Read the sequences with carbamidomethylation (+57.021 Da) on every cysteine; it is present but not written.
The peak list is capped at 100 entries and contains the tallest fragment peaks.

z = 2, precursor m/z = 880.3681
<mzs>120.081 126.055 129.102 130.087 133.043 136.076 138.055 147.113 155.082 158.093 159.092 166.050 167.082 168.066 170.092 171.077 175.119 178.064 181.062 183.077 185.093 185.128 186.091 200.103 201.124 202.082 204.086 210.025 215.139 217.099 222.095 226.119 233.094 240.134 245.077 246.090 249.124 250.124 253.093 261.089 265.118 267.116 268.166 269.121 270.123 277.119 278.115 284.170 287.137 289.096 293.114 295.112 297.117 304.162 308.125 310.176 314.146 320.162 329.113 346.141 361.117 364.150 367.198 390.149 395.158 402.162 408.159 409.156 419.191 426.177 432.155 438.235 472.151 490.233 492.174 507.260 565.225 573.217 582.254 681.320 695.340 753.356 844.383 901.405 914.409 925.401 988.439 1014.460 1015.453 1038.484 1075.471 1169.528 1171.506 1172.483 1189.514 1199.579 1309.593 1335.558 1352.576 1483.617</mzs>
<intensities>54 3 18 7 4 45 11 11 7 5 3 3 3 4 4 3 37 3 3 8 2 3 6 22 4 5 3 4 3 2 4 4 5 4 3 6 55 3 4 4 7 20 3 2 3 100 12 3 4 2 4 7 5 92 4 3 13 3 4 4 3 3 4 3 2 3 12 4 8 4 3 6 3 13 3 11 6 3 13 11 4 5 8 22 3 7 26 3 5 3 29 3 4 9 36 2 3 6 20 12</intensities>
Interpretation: FEMYNSSGYVYDER
How sure: 0.99
Molecular formula: C78H106N18O27S
Explained intensity: 69%
Bond coverage: 12 of 13
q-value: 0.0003
Species: Treponema denticola
Observed mass: 1758.722 Da
Order taken from the database: F1-E2
Annotation: 120.08 immonium F | 136.08 immonium Y | 158.09 y1-NH3 | 175.12 y1 | 202.08 int NS | 233.09 int EM-CO | 245.08 int DE | 249.12 a2 | 261.09 int EM | 267.12 int MY-CO | 277.12 b2 | 278.12 int YN | 287.14 y2-NH3 | 295.11 int MY | 304.16 y2 | 308.13 int SGY | 320.16 int GYV | 390.15 b3-H2O | 395.16 int SSGY | 402.16 y3-NH3 | 408.16 b3 | 409.16 int MYN | 419.19 y3 | 565.23 y4-NH3 | 582.25 y4 | 681.32 y5 | 844.38 y6 | 901.41 y7 | 988.44 y8 | 1075.47 y9 | 1171.51 y10-H2O | 1172.48 y10-NH3 | 1189.51 y10 | 1335.56 y11-NH3 | 1352.58 y11 | 1483.62 y12
Likely co-fragmented peptide: QWAGM(+15.99)MIGDEAYAGSR (2+), giving 753.36 y7 | 925.40 y9 | 1038.48 y10 | 1169.53 y11

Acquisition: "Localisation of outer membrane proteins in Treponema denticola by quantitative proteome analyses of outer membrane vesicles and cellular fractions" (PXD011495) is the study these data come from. The biological source of the sample is Treponema denticola ATCC 35405. Experimental condition: strain: ATCC 35405. Protease used: trypsin. MS2 spectra: HCD, acquired on Q Exactive.